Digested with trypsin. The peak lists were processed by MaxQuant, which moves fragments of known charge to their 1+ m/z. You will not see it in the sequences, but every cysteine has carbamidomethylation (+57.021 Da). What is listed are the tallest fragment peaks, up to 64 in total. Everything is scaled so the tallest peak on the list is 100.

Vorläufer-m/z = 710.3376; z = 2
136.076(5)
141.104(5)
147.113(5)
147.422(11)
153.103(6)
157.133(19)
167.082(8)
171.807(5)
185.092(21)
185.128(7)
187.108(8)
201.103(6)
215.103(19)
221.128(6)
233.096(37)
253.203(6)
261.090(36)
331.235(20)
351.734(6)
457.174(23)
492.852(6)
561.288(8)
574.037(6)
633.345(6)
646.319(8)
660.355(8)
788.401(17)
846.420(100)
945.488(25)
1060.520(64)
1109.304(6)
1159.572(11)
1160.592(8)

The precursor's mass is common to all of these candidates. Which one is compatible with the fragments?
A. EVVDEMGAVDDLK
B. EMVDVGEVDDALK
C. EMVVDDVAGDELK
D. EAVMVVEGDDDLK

Choice B (EMVDVGEVDDALK). b and y ions with a match: 2 for A, 8 for B, 6 for C and 1 for D.

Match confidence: 0.99
Marked peaks:
147.113  y1
331.235  y3
561.288  y5
660.355  y6
846.420  y8
945.488  y9
1060.520  y10
261.090  b2
457.174  b4-H2O
233.096  a2
157.133  int AL-CO
185.128  int AL
187.108  int VD-CO
215.103  int VD